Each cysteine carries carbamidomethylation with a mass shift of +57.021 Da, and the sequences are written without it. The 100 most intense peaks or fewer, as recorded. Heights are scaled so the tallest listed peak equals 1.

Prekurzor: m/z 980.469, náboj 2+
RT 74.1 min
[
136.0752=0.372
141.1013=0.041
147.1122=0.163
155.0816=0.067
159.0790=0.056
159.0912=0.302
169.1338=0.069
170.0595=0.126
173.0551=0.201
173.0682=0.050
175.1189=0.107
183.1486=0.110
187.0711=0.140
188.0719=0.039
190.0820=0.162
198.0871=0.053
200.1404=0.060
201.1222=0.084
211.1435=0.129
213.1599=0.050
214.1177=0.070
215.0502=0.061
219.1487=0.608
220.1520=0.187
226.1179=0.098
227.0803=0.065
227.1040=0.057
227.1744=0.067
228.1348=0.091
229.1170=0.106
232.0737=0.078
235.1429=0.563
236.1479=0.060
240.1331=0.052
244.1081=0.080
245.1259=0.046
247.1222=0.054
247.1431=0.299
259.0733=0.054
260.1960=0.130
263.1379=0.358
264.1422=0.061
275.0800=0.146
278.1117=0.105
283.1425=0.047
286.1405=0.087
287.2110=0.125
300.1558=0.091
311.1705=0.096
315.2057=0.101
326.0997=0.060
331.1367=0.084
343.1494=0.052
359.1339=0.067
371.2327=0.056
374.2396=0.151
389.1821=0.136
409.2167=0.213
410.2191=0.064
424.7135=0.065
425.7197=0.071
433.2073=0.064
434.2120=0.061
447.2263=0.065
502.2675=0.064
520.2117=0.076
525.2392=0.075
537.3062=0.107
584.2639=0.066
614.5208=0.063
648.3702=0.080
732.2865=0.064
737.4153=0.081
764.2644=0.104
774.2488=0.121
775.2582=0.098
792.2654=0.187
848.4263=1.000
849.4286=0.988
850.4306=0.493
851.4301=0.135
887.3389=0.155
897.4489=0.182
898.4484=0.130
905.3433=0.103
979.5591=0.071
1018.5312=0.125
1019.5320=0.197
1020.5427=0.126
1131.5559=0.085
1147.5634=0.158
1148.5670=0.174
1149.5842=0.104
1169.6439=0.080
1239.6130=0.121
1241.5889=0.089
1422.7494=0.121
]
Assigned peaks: 147.1122 is y1, 260.1960 is y2, 374.2396 is y3, 537.3062 is y4, 737.4153 is y6, 897.4489 is y7, 1239.6130 is y10, 263.1379 is b2, 245.1259 is b2-H2O, 235.1429 is a2, 228.1348 is int GGL, 275.0800 is int CGG, 286.1405 is int GLD, 136.0752 is imm(Y), 236.1479 is a2 13C, 264.1422 is b2 13C, 898.4484 is y7 13C
Match: YVACGGLDNICSIYNLK
P(correct): 0.99
Elemental formula: C85H134N22O27S2 | Explained intensity: 21% | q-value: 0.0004 | Order not shown by the fragments: Y1-V2, A3-L7, D8-I10, S12-I13

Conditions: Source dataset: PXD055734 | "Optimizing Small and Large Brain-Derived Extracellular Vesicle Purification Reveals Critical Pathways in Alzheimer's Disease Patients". Species: Homo sapiens. The protease used was trypsin. The measurements used Q Exactive as the mass spectrometer and HCD for fragmentation.